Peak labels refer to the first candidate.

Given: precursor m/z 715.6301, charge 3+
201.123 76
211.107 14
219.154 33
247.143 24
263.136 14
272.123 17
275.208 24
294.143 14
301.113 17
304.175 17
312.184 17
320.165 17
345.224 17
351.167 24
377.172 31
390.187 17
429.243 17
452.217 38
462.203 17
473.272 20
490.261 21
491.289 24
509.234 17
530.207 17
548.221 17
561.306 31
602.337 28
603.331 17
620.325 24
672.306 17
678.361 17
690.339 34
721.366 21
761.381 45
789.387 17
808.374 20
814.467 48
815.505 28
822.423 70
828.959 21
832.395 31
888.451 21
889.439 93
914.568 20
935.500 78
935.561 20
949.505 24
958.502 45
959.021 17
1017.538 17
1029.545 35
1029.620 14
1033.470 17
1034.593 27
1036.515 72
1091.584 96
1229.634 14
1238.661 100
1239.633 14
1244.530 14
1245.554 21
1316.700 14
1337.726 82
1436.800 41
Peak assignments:
mz,ion
301.113,b3
377.172,y3
490.261,y4
561.306,y5
690.339,y6
761.381,y7
889.439,y9
1036.515,y10
Assignment: DQGSC(cam)GSC(cam)WAFGAAEAISDR (prob. 0.90)
Precursor mass error: -0.1 ppm; Cleavages seen: 8 of 19; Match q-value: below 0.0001

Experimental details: organism=Oncorhynchus mykiss. Recorded for this sample: material: posterior intestinal mucosa; treatment: Yersinia ruckeri biotype 1 (CSF007-82) bath exposure; time: 3 days post exposure; extract: FASP tryptic digest. Proteins were subjected to digestion with trypsin. Acquisition was done on TripleTOF 5600.